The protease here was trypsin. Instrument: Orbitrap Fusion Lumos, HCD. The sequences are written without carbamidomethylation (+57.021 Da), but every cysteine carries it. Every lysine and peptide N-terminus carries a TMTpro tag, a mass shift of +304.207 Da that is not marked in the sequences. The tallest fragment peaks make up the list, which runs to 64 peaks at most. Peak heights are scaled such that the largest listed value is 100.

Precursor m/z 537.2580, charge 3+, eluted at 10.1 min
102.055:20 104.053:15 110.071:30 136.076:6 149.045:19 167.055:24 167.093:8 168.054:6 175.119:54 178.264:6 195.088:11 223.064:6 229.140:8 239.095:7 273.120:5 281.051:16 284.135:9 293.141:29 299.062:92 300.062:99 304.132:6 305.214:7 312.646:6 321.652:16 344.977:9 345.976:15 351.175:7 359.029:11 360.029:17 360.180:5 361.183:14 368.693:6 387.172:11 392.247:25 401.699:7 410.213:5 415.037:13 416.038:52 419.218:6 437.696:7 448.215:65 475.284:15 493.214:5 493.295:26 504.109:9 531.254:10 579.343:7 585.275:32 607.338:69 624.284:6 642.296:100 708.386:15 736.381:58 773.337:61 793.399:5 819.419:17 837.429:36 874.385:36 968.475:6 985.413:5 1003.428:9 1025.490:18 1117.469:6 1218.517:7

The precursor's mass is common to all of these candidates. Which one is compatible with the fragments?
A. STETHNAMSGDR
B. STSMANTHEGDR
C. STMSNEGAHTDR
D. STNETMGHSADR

D. Matching the b and y ions to the spectrum gives 5 for A, 5 for B, 5 for C and 21 for D.

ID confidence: 99%
Annotated peaks: y1 = 175.119, y3 = 361.183, y4 = 448.215, y5 = 585.275, y5^2+ = 293.141, y6 = 642.296, y6^2+ = 321.652, y7 = 773.337, y7^2+ = 387.172, y8 = 874.385, y8^2+ = 437.696, y9 = 1003.428, y10 = 1117.469, y11 = 1218.517, b1 = 392.247, b2 = 493.295, b3 = 607.338, b4 = 736.381, b5 = 837.429, b6 = 968.475, b7 = 1025.490, y2-17 = 273.120, y5-18^2+ = 284.135, y6-18 = 624.284, y6-18^2+ = 312.646, y9-18 = 985.413, y9-18^2+ = 493.214, b2-18 = 475.284, b5-18 = 819.419, a3 = 579.343, a4 = 708.386, prec-18^3+ = 531.254, internal GH-28 = 167.093, internal GH = 195.088, E immonium = 102.055, M immonium = 104.053, H immonium = 110.071, cleaved tag = 305.214